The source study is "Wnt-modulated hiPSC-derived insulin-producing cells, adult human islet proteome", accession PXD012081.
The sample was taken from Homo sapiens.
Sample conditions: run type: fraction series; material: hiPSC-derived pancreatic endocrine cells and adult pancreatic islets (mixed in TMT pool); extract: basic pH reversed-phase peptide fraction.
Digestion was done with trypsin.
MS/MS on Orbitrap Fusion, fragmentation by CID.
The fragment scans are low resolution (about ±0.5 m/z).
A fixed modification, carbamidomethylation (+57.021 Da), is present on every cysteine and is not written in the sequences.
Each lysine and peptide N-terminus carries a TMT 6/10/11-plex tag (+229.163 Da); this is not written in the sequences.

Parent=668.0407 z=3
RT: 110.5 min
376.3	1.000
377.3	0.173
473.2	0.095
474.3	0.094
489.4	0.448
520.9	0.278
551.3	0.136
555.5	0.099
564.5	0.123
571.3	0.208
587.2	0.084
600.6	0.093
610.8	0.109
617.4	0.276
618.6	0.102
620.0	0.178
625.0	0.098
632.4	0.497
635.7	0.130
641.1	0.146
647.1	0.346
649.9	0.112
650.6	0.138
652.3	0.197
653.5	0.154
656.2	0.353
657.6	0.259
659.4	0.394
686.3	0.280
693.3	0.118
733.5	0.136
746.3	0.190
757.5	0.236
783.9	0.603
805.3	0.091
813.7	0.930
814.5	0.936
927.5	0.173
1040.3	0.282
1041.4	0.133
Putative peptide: ELVDPSGLSEEQLK
Estimated confidence: 99%
PTMs: only the fixed ones; Calculated mass: 2001.1036 Da; Mass error: -1.7 ppm; Matched intensity: 44%; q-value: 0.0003; Source protein: Band 4.1-like protein 4A (EPB41L4A, Q9HCS5); Species: Homo sapiens; Precursor neutral mass: 2001.100 Da; Order not shown by the fragments: E1-V3, S6-G7
Interpreted peaks:
376.3	1.000 y1
377.3	0.173 y1 M+1
473.2	0.095 unassigned
474.3	0.094 unassigned
489.4	0.448 y2
520.9	0.278 b8^2
551.3	0.136 unassigned
555.5	0.099 unassigned
564.5	0.123 b9^2
571.3	0.208 b3
587.2	0.084 unassigned
600.6	0.093 unassigned
610.8	0.109 y9^2
617.4	0.276 y3
618.6	0.102 y3 M+1
620.0	0.178 b10-H2O^2
625.0	0.098 unassigned
632.4	0.497 unassigned
635.7	0.130 unassigned
641.1	0.146 unassigned
647.1	0.346 unassigned
649.9	0.112 unassigned
650.6	0.138 unassigned
652.3	0.197 unassigned
653.5	0.154 unassigned
656.2	0.353 unassigned
657.6	0.259 unassigned
659.4	0.394 unassigned
686.3	0.280 b4
693.3	0.118 b11^2
733.5	0.136 unassigned
746.3	0.190 y4
757.5	0.236 unassigned
783.9	0.603 unassigned
805.3	0.091 unassigned
813.7	0.930 b13^2 or y13-H2O^2
814.5	0.936 unassigned
927.5	0.173 b7
1040.3	0.282 unassigned
1041.4	0.133 unassigned